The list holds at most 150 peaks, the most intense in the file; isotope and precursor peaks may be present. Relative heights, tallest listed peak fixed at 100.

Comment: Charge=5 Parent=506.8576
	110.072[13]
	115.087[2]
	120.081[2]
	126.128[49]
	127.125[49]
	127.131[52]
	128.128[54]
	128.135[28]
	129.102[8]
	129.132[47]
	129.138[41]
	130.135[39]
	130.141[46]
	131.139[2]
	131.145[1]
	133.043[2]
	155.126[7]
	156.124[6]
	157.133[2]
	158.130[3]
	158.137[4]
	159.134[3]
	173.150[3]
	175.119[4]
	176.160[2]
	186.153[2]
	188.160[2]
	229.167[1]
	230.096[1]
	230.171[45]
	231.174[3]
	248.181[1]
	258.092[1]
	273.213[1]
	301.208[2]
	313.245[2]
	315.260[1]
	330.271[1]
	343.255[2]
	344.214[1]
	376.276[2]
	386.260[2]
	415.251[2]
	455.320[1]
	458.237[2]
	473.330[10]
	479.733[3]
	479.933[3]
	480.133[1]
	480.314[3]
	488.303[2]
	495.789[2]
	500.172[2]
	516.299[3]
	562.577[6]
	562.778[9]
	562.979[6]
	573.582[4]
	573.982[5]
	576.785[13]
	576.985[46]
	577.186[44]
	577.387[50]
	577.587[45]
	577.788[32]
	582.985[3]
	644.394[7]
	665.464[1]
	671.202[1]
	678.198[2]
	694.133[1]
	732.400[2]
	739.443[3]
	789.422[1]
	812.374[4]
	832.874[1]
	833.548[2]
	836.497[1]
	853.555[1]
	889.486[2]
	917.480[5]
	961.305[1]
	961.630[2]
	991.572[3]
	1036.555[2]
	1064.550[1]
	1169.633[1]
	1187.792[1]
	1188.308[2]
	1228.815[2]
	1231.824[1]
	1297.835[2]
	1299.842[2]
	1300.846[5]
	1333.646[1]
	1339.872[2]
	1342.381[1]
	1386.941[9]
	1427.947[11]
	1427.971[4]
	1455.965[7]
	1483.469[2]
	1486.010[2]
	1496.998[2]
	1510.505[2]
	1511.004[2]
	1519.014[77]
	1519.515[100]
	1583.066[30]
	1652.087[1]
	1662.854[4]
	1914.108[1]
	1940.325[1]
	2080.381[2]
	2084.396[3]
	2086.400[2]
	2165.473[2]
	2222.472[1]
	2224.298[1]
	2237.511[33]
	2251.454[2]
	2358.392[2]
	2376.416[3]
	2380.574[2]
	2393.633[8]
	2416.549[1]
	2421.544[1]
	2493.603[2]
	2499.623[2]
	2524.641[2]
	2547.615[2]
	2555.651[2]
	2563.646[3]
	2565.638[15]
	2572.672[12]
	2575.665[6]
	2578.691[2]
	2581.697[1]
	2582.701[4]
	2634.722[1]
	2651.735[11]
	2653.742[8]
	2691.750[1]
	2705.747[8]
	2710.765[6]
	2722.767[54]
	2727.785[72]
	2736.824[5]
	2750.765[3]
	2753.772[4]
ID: (tmt)-LHHDGQFC(cam)HK(tmt)PC(cam)PPGER
Probability correct: 0.50
Lower-ranked matches: something else (0.50)
Peak labels: [(175.119, "y1"), (458.237, "y4"), (812.374, "y7"), (1169.633, "y8"), (343.255, "b1"), (480.314, "b2"), (732.400, "b4"), (789.422, "b5"), (917.480, "b6"), (1064.550, "b7"), (315.260, "a1"), (889.486, "a6"), (1036.555, "a7"), (110.072, "Imm-H"), (120.081, "Imm-F"), (133.043, "Imm-C(cam)"), (230.171, "intact tag"), (126.128, "tag reporter"), (127.125, "tag reporter"), (127.131, "tag reporter"), (128.128, "tag reporter"), (128.135, "tag reporter"), (129.132, "tag reporter"), (129.138, "tag reporter"), (130.135, "tag reporter"), (130.141, "tag reporter"), (131.139, "tag reporter"), (131.145, "tag reporter"), (231.174, "intact tag isotope")]

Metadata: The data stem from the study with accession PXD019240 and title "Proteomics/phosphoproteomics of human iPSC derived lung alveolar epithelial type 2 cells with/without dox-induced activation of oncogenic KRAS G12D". This one is from Homo sapiens. Tryptic digestion, TMT 10-plex labelling of eight samples, pooling, basic reversed-phase HPLC into 12 fractions; each fraction analysed directly for proteome and after phosphopeptide enrichment; HCD on Q Exactive HF-X; MaxQuant/Andromeda peak lists. Recorded for this sample: strain: iPSC line with NKX2-1 GFP and SFTPC tdTomato reporters; material: iPSC-derived alveolar epithelial type 2 cells; genotype: doxycycline-inducible KRAS G12D in AAVS1; extract: whole proteome; tmt mix: doxycycline vs vehicle. Enzyme used for proteolysis: trypsin. Instrument used: Q Exactive HF-X. Fragments with a clear isotope pattern were recalculated as singly charged ions.